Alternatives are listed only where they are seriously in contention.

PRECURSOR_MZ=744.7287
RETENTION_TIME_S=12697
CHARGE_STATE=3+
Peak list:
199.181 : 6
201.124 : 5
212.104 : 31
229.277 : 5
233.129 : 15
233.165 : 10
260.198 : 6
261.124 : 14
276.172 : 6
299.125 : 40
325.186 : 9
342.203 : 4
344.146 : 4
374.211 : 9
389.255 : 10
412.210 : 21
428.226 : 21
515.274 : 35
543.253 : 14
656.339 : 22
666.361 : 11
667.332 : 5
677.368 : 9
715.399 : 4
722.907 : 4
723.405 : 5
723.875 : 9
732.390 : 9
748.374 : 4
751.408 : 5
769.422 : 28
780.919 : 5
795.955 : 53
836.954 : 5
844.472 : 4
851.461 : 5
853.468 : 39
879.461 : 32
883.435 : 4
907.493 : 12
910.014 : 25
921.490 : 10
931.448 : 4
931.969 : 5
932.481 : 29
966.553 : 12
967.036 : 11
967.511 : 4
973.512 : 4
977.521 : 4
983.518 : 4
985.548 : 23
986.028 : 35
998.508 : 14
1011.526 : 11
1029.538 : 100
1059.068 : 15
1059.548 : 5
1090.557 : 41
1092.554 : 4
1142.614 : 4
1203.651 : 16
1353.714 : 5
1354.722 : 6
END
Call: FKLDLDFPNLPYLIDGSHK
Confidence in the match: confident, 99%
Formula: C106H158N24O29; Calculated mass: 2231.1627 Da; Species: Mus musculus; Neutral mass: 2231.164 Da; Order not shown by the fragments: F1-K2, D4-D6, P8-N9, G16-K19
Assigned peaks: 212.104 is int PN, 233.129 is int PY-CO, 261.124 is int PY, 276.172 is b2, 325.186 is int PNL, 342.203 is int LDL, 344.146 is int DLD, 374.211 is int LPY, 389.255 is b3, 428.226 is y4, 515.274 is y9²⁺, 543.253 is y5, 656.339 is y6, 677.368 is y12²⁺, 723.875 is b12-NH3²⁺, 732.390 is b6, 751.408 is y7-H2O, 769.422 is y7, 836.954 is b14-NH3²⁺, 879.461 is b7, 932.481 is y8, 1011.526 is y9-H2O, 1029.538 is y9, 1090.557 is b9, 1142.614 is y10, 1203.651 is b10, 1353.714 is y12, 1354.722 is y12+i

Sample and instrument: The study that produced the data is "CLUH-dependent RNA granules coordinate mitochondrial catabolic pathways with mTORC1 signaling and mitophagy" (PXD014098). Species of origin: Mus musculus. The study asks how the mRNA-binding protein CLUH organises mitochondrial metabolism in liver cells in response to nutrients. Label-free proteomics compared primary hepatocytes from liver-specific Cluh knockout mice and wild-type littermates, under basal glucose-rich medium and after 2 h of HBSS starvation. Conditions of this sample: material: primary hepatocytes; genotype: liver-specific Cluh knockout. Proteins were cut into peptides with trypsin. Spectra from Q Exactive, fragmentation method HCD.